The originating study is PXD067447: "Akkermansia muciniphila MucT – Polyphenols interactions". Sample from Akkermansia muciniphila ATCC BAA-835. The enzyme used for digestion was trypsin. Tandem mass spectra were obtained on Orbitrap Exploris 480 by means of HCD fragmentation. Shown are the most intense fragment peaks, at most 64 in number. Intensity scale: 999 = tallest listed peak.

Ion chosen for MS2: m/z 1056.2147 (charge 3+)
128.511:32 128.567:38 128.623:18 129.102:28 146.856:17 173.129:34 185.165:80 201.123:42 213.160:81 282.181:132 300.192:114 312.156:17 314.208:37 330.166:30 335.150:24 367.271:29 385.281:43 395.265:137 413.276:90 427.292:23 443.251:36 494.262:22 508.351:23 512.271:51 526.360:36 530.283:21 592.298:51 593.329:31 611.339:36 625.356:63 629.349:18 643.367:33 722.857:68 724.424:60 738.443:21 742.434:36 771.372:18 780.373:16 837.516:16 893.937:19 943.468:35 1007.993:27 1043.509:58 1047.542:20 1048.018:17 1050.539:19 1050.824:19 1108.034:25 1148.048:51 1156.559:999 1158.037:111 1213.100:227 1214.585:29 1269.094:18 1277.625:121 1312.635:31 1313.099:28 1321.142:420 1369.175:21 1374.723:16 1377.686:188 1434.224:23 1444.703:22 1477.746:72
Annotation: 1156.559 = y21++; 1321.142 = y24++; 1213.100 = y22++; 1377.686 = y25++; 395.265 = b4-H2O; 282.181 = b3-H2O; 1277.625 = y23++; 300.192 = b3; 413.276 = b4; 213.160 = b2; 185.165 = a2; 1477.746 = y27++; 722.857 = y13++; 724.424 = b7-H2O; 1043.509 = y19++; 1148.048 = y21-NH3++; 385.281 = a4; 201.123 = internal SI; 314.208 = internal SII; 526.360 = b5; 742.434 = b7; 443.251 = internal IISE; 943.468 = y17++; 173.129 = internal SI-CO; 1312.635 = y24-NH3++; 330.166 = internal ISE; 1214.585 = y11-NH3; 1007.993 = y18++; 1108.034 = y20++; 335.150 = y3; 508.351 = b5-H2O; 1434.224 = y26++; 1444.703 = y13; 1369.175 = y25-NH3++; 1050.539 = precursor-NH3+++; 893.937 = y16++; 1269.094 = y23-NH3++; 771.372 = y14-H2O++; 312.156 = internal ISE-H2O; 837.516 = b8-H2O; 780.373 = y14++
Putative peptide: LVSIISELPEAEVQVDVNQRNQAAVECGR
Confidence in the match: 99%
Modified residues: none | Elemental formula: C133H224N40O47S | Matched intensity: 83% | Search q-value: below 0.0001 | Source protein: Beta sliding clamp (Amuc_0816, B2UQB4) | Residues: 74-102 | Precursor neutral mass: 3165.622 Da